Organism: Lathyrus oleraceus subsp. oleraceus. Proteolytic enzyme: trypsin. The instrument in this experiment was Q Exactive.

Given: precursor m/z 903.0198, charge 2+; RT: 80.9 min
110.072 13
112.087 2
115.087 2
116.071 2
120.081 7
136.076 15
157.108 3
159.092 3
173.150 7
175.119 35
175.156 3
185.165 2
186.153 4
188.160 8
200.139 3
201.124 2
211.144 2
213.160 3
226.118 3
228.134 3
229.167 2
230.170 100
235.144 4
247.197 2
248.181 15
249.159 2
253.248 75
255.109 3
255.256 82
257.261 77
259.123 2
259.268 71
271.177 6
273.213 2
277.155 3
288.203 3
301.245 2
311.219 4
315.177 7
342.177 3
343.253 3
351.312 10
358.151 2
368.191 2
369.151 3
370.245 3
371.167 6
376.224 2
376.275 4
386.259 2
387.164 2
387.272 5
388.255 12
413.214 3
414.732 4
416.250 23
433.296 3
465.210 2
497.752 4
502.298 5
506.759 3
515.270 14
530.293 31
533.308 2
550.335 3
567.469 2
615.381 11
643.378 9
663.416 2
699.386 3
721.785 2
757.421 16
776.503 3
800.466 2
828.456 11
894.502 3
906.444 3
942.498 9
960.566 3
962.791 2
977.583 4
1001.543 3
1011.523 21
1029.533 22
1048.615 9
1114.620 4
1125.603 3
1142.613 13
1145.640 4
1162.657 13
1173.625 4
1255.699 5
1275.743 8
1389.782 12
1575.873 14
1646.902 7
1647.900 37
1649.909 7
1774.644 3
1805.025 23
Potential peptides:
1) [TMT6plex]-WNINANSLLYVIR (0.99)
Calculated monoisotopic mass: 1804.0198 Da | Explained intensity: 45% | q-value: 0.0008 | Termini: one end was not made by the enzyme | Residues whose order the peaks leave open: none
Fragment matches:
230.170: cleaved tag
175.119: y1
530.293: b2
1805.025: prec
416.250: b1
1029.533: b7
1011.523: b7-H2O
757.421: b4
136.076: Imm-Y
1142.613: b8
1162.657: y10
388.255: a1
1389.782: y12
828.456: b5
615.381: a3
643.378: b3
942.498: b6
1048.615: y9
1275.743: y11
271.177: y2-NH3
1255.699: b9
502.298: a2
387.272: y3
1114.620: a8
977.583: y8
1145.640: y10-NH3
776.503: y6
1001.543: a7
370.245: y3-NH3
288.203: y2
894.502: prec-NH3++
159.092: Imm-W
550.335: y4
157.108: y1-H2O
342.177: internal-NIN
413.214: internal-NINA
663.416: y5
800.466: a5
533.308: y4-NH3
112.087: Imm-R-NH3
387.164: internal-NANS
376.224: internal-LYV